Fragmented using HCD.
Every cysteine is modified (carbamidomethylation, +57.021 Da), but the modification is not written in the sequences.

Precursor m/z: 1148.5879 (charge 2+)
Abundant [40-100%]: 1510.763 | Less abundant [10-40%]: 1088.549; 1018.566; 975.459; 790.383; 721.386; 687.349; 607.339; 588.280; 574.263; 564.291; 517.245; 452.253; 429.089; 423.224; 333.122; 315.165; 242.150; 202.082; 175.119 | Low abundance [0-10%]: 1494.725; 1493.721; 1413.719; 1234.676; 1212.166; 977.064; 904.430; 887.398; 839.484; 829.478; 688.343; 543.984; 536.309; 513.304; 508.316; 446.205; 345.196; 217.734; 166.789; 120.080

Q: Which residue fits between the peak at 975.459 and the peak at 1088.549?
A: The step is 113.090; leucine or isoleucine (L/I) has residue mass 113.084 and matches it.

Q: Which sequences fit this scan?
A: VAAMSNLVPPVELANPENQFR
Chance of being right: 99%
Alternative assignments: none found

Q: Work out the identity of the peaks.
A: 1510.763 -> y13, 790.383 -> y6, 242.150 -> b3, 315.165 -> internal-SNL, 687.349 -> b7, 975.459 -> y8, 423.224 -> internal-PPVE, 202.082 -> internal-SN, 1088.549 -> y9, 564.291 -> y4, 574.263 -> b6, 333.122 -> internal-MSN, 175.119 -> y1, 120.080 -> imm. F, 1413.719 -> y12, 904.430 -> y7, 446.205 -> internal-MSNL, 887.398 -> y7-NH3, 536.309 -> internal-PPVEL

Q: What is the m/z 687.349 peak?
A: Peak at m/z 687.349, assigned b7: the first 7 residues (VAAMSNL), charge 1+.

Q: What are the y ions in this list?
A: y1, y4, y6, y7, y8, y9, y12 and y13.

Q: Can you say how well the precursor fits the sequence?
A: The m/z should be 1148.5914 in theory, so the error is -3.0 ppm.

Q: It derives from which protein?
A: Guanine nucleotide-binding protein G(s) subunit alpha isoforms short (GNAS, P63092), residues 107 to 127.